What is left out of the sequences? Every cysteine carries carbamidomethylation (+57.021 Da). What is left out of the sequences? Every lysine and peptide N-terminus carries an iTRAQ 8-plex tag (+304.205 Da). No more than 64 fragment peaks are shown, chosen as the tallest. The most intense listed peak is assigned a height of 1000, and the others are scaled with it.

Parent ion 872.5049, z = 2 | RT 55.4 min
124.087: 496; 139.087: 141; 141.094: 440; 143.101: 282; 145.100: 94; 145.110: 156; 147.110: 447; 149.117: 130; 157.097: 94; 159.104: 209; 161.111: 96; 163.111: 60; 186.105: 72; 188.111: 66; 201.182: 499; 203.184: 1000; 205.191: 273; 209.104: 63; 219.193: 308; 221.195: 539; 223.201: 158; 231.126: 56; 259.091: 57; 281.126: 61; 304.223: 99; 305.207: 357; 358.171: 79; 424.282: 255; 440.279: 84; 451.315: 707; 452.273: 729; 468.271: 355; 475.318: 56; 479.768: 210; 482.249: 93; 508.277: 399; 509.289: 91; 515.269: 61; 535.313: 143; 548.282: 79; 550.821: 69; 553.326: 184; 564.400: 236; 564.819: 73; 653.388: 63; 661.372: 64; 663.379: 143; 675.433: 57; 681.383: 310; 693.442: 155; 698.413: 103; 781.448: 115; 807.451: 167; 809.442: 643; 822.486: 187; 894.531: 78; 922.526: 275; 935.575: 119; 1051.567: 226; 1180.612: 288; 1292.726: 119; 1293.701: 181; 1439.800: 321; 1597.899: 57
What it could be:
#1 FTQQIEELK, very high, 99%
Modifications: only the fixed ones
Molecular formula: C65[13C]14H130N18[15N]2O23
Precursor error: -4.3 ppm
Matched intensity: 38%
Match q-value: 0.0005
Measured neutral mass: 1742.995 Da
Order taken from the database: none
Peak identities: internal TQQ (358.171), a1 (424.282), y1 (451.315), b1 (452.273), b2-H2O (535.313), b2 (553.326), y2 (564.400), a3 (653.388), b3-H2O (663.379), y3-H2O (675.433), b3 (681.383), y3 (693.442), a4 (781.448), b4 (809.442), y4 (822.486), a5 (894.531), b5 (922.526), y5 (935.575), b6 (1051.567), b7 (1180.612), y8 (1292.726), b8 (1293.701)

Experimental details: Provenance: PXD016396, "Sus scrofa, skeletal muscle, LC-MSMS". Sample from Sus scrofa domesticus. The digestion used trypsin. Spectra were acquired by HCD fragmentation; the instrument was Orbitrap Fusion.